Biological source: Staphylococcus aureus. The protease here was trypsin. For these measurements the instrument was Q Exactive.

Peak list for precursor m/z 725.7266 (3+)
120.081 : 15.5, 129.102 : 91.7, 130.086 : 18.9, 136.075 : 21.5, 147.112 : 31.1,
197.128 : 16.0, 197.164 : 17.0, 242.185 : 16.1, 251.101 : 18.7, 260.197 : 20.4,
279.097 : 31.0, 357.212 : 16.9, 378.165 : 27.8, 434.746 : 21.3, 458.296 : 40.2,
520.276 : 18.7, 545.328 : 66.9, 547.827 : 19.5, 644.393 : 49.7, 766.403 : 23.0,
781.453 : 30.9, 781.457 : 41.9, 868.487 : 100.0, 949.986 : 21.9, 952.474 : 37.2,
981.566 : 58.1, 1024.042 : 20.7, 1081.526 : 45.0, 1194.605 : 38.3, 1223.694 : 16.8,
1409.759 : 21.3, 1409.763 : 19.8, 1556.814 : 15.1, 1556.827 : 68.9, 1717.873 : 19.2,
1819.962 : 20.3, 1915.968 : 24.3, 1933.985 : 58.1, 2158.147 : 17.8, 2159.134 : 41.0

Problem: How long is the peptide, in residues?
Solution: Residue count: 19.

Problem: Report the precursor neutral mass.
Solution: 2174.158 Da; that is (m/z − 1.00728) times 3.

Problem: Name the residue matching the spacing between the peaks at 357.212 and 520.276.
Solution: They sit 163.064 apart, and that matches tyrosine (Y) (residue mass 163.063).

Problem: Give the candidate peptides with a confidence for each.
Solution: KIDYVFADELLSHVSPTIK (99%)

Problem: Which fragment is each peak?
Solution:
F immonium 120.08
y1-H2O 129.10
y1-NH3 130.09
Y immonium 136.08
y1 147.11
b2 242.19
int. DY-CO 251.10
y2 260.20
int. DY 279.10
b3 357.21
int. DYV 378.17
y8(2+) 434.75
y4 458.30
b4 520.28
y5 545.33
y10(2+) 547.83
y6 644.39
b6 766.40
y7 781.46
y8 868.49
b17-NH3(2+) 949.99
b8 952.47
y9 981.57
y18(2+) 1024.04
b9 1081.53
b10 1194.61
y11 1223.69
y13 1409.76
y14 1556.83
b15 1717.87
b17 1915.97
y17 1933.99

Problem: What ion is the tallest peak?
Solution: mz=868.487; ion=y8; description=the last 8 residues (SHVSPTIK), charge 1+

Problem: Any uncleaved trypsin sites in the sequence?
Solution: The count is 1, after K1.

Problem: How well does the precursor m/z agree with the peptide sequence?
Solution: The theoretical value, m/z 725.7281, yields a relative error of -2.0 ppm.